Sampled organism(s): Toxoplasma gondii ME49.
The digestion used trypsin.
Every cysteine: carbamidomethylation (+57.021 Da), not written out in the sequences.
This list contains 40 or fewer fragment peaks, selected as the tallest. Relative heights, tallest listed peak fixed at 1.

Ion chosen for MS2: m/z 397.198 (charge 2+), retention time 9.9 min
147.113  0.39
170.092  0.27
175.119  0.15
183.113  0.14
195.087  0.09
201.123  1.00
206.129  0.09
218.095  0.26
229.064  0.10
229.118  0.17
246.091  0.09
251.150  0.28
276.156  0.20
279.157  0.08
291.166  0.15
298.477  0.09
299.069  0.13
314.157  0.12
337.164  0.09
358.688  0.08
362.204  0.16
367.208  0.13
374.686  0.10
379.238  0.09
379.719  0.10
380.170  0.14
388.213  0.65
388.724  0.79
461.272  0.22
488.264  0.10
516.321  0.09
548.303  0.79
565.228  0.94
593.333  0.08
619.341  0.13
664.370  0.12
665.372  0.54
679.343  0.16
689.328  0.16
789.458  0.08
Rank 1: NMSVASGK
Conf.: 99%
Modifications: none
Elemental formula: C31H56N10O12S
Theoretical neutral mass: 792.3800 Da
Matched intensity: 24%
Bonds covered: 6 of 7
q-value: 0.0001
Neutral mass: 792.381 Da
Order not fixed by the main ion series: S6-G7
Ion assignments:
147.113  0.39 "y(1)"
170.092  0.27 "?"
175.119  0.15 "?"
183.113  0.14 "?"
195.087  0.09 "?"
201.123  1.00 "?"
206.129  0.09 "?"
218.095  0.26 "a(2)"
229.064  0.10 "b(2)-NH3"
229.118  0.17 "?"
246.091  0.09 "b(2)"
251.150  0.28 "?"
276.156  0.20 "?"
279.157  0.08 "?"
291.166  0.15 "y(3)"
298.477  0.09 "?"
299.069  0.13 "?"
314.157  0.12 "?"
337.164  0.09 "?"
358.688  0.08 "?"
362.204  0.16 "y(4)"
367.208  0.13 "?"
374.686  0.10 "?"
379.238  0.09 "?"
379.719  0.10 "?"
380.170  0.14 "?"
388.213  0.65 "?"
388.724  0.79 "?"
461.272  0.22 "y(5)"
488.264  0.10 "?"
516.321  0.09 "?"
548.303  0.79 "y(6)"
565.228  0.94 "?"
593.333  0.08 "?"
619.341  0.13 "?"
664.370  0.12 "?"
665.372  0.54 "?"
679.343  0.16 "y(7)"
689.328  0.16 "?"
789.458  0.08 "?"